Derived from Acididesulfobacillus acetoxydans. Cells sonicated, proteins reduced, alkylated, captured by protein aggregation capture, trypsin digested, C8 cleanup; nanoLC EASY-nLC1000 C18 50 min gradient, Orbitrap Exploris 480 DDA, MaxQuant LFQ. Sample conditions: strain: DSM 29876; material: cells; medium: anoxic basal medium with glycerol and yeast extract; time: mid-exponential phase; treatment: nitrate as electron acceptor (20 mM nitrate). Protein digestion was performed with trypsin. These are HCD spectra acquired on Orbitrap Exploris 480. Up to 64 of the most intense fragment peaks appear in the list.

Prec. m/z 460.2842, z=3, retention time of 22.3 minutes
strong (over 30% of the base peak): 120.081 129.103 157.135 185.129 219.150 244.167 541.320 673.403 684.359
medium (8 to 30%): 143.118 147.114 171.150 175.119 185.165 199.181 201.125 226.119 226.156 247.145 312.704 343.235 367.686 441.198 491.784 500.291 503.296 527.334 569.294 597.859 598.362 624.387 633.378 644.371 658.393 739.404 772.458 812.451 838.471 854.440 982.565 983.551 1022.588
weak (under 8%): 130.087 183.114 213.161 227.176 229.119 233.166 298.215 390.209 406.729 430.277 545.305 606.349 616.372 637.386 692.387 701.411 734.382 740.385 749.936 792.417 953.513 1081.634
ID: IAIVGLKPEDVPK
P(correct): 0.99
Theoretical neutral mass: 1377.8232 Da | Mass error: +5.5 ppm | Taxon: Acididesulfobacillus acetoxydans | Measured neutral mass: 1377.831 Da
Labelled peaks: 129.10 is y1-H2O, 130.09 is y1-NH3, 147.11 is y1, 157.14 is a2, 185.13 is b2, 226.16 is y2-H2O, 244.17 is y2, 298.22 is b3, 343.24 is y3, 406.73 is y7^2+, 441.20 is int(PEDV), 491.78 is y9^2+, 541.32 is y10^2+, 569.29 is y5-H2O, 597.86 is y11^2+, 598.36 is y11^2+ isotope, 633.38 is y12^2+, 684.36 is y6, 812.45 is y7, 982.57 is y9, 1081.63 is y10